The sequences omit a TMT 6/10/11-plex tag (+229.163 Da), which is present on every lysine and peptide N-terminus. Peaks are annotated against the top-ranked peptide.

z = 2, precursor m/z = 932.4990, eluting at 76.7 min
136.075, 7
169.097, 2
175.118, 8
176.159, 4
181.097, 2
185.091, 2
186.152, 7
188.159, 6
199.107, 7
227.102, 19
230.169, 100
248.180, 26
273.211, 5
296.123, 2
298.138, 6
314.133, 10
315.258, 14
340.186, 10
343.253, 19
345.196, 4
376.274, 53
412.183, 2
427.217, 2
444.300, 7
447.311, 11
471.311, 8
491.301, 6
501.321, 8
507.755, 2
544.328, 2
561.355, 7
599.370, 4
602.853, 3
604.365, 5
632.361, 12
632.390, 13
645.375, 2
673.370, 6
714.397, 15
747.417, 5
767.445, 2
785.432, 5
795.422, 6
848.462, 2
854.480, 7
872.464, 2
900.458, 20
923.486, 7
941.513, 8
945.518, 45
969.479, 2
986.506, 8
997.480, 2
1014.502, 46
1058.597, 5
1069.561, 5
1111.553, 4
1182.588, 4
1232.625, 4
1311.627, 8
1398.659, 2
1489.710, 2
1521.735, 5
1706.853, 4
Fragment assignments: y1 +K at 376.274; y2 +D at 491.301; y4 +YL at 767.445; y5 +S at 854.480; y6 +S at 941.513; y7 +Q at 1069.561; y8 +Y at 1232.625; y11 +TGM at 1521.735; b1 +I at 343.253; b2 +T at 444.300; b3 +G at 501.321; b4 +M at 632.361; b5 +Y at 795.422; b6 +Q at 923.486; a1 at 315.258; a4 at 604.365; immonium Y at 136.075; whole tag at 230.169
What it could be:
* ITGMYQSSYLDK (0.99)
Molecular formula: C78[13C]8H136N16[15N]2O25S; Intensity explained: 43%; Bond coverage: 10 of 11; Neutral mass: 1862.983 Da

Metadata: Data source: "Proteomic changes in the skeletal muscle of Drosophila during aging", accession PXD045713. Sample from Drosophila melanogaster. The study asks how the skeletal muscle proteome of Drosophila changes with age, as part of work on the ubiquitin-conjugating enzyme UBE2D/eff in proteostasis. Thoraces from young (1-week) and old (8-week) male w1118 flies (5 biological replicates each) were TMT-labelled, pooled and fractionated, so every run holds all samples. Experimental condition: run type: fraction series; strain: w1118; material: thorax (skeletal muscle), male; mixed conditions: age 1 week and 8 weeks; fraction: 3. Digestion protease: trypsin. Spectra were acquired by HCD fragmentation; the instrument was Orbitrap Fusion.